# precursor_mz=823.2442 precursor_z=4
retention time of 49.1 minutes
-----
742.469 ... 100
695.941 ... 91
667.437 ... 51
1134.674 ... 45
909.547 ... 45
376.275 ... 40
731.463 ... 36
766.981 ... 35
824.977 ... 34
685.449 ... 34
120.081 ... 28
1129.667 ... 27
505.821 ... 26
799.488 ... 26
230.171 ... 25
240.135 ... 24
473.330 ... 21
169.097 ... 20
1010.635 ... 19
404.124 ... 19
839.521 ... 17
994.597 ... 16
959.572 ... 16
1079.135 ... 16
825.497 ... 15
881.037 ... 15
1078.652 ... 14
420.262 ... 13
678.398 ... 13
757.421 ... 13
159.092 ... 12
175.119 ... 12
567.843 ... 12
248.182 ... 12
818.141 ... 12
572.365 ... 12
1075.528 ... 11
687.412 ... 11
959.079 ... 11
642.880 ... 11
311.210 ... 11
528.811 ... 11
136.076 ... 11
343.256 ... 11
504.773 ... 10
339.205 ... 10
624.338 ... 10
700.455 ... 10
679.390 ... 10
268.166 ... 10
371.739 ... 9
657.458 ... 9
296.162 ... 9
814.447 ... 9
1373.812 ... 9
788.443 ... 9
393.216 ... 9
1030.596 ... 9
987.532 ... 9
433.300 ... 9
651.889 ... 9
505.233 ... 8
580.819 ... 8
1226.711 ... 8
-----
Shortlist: {"(+229.16)-LTAGLGPPPTPAAVGLDAAGPLLPGRPQVK(+229.16)": "99%"}
Modifications: a TMT 6/10/11-plex tag on the N-terminus and a TMT 6/10/11-plex tag on K30 | Chemical formula: C145[13C]8H255N37[15N]2O40 | Matched intensity: 60% | Bonds covered: 17 of 29 | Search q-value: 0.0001 | Protein: Carboxypeptidase D (Cpd, Q9JHW1) | Position in protein: 104-133 | Order not shown by the fragments: T2-G4, P8-T10, P11-A12, L16-D17, P21-L23, P24-R26, P27-V29
Ion assignments:
-----
742.469 ... 100 <b6+>
695.941 ... 91 <y11++>
667.437 ... 51 <y10++>
1134.674 ... 45 <b10+>
909.547 ... 45 <y16++>
376.275 ... 40 <y1+>
731.463 ... 36 <y12++>
766.981 ... 35 <y13++>
824.977 ... 34 <n/a>
685.449 ... 34 <b5+>
120.081 ... 28 <n/a>
1129.667 ... 27 <n/a>
505.821 ... 26 <y7++>
799.488 ... 26 <n/a>
230.171 ... 25 <whole tag>
240.135 ... 24 <int PAA>
473.330 ... 21 <n/a>
169.097 ... 20 <int PA>
1010.635 ... 19 <y7+>
404.124 ... 19 <n/a>
839.521 ... 17 <b7+>
994.597 ... 16 <y18++>
959.572 ... 16 <n/a>
1079.135 ... 16 <n/a>
825.497 ... 15 <n/a>
881.037 ... 15 <y15++>
1078.652 ... 14 <y20++>
420.262 ... 13 <n/a>
678.398 ... 13 <n/a>
757.421 ... 13 <n/a>
159.092 ... 12 <n/a>
175.119 ... 12 <n/a>
567.843 ... 12 <n/a>
248.182 ... 12 <n/a>
818.141 ... 12 <n/a>
572.365 ... 12 <b4+>
1075.528 ... 11 <n/a>
687.412 ... 11 <n/a>
959.079 ... 11 <y17++>
642.880 ... 11 <n/a>
311.210 ... 11 <n/a>
528.811 ... 11 <n/a>
136.076 ... 11 <n/a>
343.256 ... 11 <b1+>
504.773 ... 10 <n/a>
339.205 ... 10 <int PAAV>
624.338 ... 10 <n/a>
700.455 ... 10 <y4+>
679.390 ... 10 <n/a>
268.166 ... 10 <int LGP>
371.739 ... 9 <n/a>
657.458 ... 9 <n/a>
296.162 ... 9 <int PPT>
814.447 ... 9 <n/a>
1373.812 ... 9 <b13+>
788.443 ... 9 <n/a>
393.216 ... 9 <int PPPT>
1030.596 ... 9 <n/a>
987.532 ... 9 <n/a>
433.300 ... 9 <n/a>
651.889 ... 9 <n/a>
505.233 ... 8 <n/a>
580.819 ... 8 <n/a>
1226.711 ... 8 <n/a>
-----

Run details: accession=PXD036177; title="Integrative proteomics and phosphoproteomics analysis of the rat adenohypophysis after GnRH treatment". The biological source of the sample is Rattus norvegicus. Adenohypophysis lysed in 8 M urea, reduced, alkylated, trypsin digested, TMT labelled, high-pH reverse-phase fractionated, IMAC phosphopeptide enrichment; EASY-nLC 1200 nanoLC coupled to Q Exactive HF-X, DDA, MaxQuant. The sample: material: adenohypophysis; multiplexed conditions: negative control and GnRH (gonadorelin) treated. Proteolysis was carried out with trypsin. Fragmentation = HCD.